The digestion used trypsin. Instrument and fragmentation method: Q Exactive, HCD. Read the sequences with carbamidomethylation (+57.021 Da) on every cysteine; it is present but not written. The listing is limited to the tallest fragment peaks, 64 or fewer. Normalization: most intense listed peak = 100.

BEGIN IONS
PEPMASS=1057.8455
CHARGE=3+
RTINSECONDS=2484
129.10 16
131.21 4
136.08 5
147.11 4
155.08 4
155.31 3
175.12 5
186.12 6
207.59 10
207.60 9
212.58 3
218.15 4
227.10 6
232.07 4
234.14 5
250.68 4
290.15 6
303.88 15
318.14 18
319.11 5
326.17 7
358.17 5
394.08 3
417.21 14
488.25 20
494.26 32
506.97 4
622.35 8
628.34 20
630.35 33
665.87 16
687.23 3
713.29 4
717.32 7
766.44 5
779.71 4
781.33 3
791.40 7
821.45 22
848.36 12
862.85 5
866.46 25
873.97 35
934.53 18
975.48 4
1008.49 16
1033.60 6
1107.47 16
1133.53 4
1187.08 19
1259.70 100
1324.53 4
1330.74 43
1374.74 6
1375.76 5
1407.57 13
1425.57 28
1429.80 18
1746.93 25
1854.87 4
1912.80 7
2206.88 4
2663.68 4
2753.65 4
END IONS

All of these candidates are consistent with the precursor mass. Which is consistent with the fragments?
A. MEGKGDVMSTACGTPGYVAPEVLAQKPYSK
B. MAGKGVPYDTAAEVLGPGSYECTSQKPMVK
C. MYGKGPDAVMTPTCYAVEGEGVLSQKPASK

MEGKGDVMSTACGTPGYVAPEVLAQKPYSK, choice A.

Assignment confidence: confident
Marked peaks: y(11) (1259.70); y(12) (1330.74); y(16)^2 (873.97); y(11)^2 (630.35); y(4) (494.26); b(14) (1425.57); y(16) (1746.93); y(7) (821.45); int PGYVA (488.25); y(8) (934.53); int PGY (318.14); y(13) (1429.80); y(1)-H2O (129.10); b(11) (1107.47); y(12)^2 (665.87); int PGYV (417.21); b(14)-H2O (1407.57); b(8) (848.36); y(5) (622.35); b(19) (1912.80); int PEV (326.17); b(7) (717.32); y(9) (1033.60); int PE (227.10); int GK (186.12); int GKGD (358.17); y(2) (234.14); b(17)-H2O^2 (862.85); imm Y (136.08); int CGT (319.11); b(13) (1324.53); int PG (155.08); b(14)^2 (713.29); y(1) (147.11); int AC (232.07); b(16)-H2O^2 (781.33)